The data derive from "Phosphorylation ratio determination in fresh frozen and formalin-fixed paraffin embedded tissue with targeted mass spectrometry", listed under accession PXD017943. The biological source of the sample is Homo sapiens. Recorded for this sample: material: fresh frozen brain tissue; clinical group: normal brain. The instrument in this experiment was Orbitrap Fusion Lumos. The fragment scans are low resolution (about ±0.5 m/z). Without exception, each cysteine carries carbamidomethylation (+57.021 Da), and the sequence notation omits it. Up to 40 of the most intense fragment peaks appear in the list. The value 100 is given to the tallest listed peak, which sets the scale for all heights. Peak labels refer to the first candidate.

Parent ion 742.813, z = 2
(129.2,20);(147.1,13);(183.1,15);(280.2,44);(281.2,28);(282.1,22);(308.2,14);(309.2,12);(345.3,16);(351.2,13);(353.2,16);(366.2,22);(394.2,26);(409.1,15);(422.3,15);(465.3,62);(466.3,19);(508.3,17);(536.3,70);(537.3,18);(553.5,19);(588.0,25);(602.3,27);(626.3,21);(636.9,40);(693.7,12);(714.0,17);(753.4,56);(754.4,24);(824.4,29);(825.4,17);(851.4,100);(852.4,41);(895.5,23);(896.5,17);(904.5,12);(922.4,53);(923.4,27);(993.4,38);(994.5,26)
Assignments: y(1) +K = 147.1 | y(3) +PT = 345.3 | y(6) +GGS[+79.9663] = 626.3 | y(7) +Q = 754.4 | y(8) +P = 851.4 | y(9) +A = 922.4 | y(10) +A = 993.4 | y(12)++ +PL = 602.3 | b(3) +GGS[+79.9663] = 282.1 | y(1)-H2O = 129.2 | y(8)-H3PO4 = 753.4 | y(9)-H3PO4 = 824.4 | y(10)-H3PO4 = 895.5 | y(13)-H3PO4++ = 636.9 | b(5)-H3PO4 = 394.2 | b(6)-H3PO4 = 465.3 | b(7)-H3PO4 = 536.3 | a(4) = 351.2 | b(6)-H3PO4 isotope = 466.3 | b(7)-H3PO4 isotope = 537.3 | y(9)-H3PO4 isotope = 825.4 | y(8) isotope = 852.4 | y(10)-H3PO4 isotope = 896.5 | y(9) isotope = 923.4 | y(10) isotope = 994.5
Assignment: GGS[+79.9663]PLAAPQGGS[+79.9663]PTK
Certainty: 95%
Molecular formula: C56H95N17O26P2; Monoisotopic mass: 1483.6109 Da; Intensity explained: 74%; Bond coverage: 8 of 14; Protein: Catenin delta-2 (CTNND2, Q9UQB3); Location: 265-279; Species: Homo sapiens; Precursor neutral mass: 1483.611 Da